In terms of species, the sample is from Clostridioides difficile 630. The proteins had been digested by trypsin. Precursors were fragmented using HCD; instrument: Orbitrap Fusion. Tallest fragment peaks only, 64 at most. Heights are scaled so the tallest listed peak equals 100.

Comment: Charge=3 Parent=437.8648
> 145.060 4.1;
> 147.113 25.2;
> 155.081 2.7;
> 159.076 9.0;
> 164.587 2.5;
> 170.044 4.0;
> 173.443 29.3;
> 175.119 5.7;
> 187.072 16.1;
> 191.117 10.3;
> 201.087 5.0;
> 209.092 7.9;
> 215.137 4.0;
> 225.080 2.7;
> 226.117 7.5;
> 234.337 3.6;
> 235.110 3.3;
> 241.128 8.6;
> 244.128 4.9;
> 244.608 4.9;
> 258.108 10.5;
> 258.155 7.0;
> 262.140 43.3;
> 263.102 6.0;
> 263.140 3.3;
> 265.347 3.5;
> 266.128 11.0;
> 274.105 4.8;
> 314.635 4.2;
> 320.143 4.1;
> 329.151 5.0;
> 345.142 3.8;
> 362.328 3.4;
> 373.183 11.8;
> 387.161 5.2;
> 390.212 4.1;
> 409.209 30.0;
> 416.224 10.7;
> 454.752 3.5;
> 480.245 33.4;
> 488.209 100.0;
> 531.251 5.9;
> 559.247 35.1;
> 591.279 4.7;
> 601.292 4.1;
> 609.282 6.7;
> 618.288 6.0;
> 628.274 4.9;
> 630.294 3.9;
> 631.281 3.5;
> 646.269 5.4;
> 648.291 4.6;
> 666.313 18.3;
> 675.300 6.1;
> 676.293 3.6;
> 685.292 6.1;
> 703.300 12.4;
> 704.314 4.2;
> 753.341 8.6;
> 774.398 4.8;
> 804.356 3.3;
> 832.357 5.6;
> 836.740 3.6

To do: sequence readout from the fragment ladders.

The precursor sits at m/z 437.8648 with charge 3+, so the neutral mass is 1310.573 Da.

y ladder from the C-terminus, baseline water + proton = 19.018:
y1 147.113: +128.095 = K
y2 262.140: +115.027 = D
y3 409.209: +147.069 = F
y4 480.245: +71.036 = A
y5 609.282: +129.037 = E
y6 666.313: +57.031 = G
y7 753.341: +87.028 = S
Remainder from the last y ion to MH+: 558.24 = an unread stretch

With a proton (1.007) as the starting point, the b ladder from the N-terminus reads:
b2 258.155: +257.148 = tentatively E + K, or R + T, order unknown
b3 373.183: +115.028 = D
b4 488.209: +115.026 = D
b5 559.247: +71.038 = A
b7 703.300: +144.053 = tentatively G + S, order unknown

The steps fix [257.148 Da]DDASGEAFDK, where a mass stands for residues that they leave open.

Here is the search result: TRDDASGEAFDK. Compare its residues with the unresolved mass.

257.148: TR, 257.149 by calculation
The peptide's calculated mass is 1310.574 Da.

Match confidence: firm, 99%
Peak assignments:
mz,ion
145.060,internal SG
147.113,y1
159.076,internal AS
187.072,internal DA
201.087,internal EA
235.110,internal FD-CO
241.128,b2-NH3
244.128,y2-H2O
244.608,b4^2
258.108,internal GEA
258.155,b2
262.140,y2
263.102,internal FD
274.105,internal DAS
314.635,b6-H2O^2
345.142,internal ASGE
373.183,b3
387.161,internal RDD
409.209,y3
480.245,y4
488.209,b4
531.251,a5
559.247,b5
591.279,y5-H2O
609.282,y5
628.274,b6-H2O
666.313,y6
675.300,a7
685.292,b7-H2O
703.300,b7
753.341,y7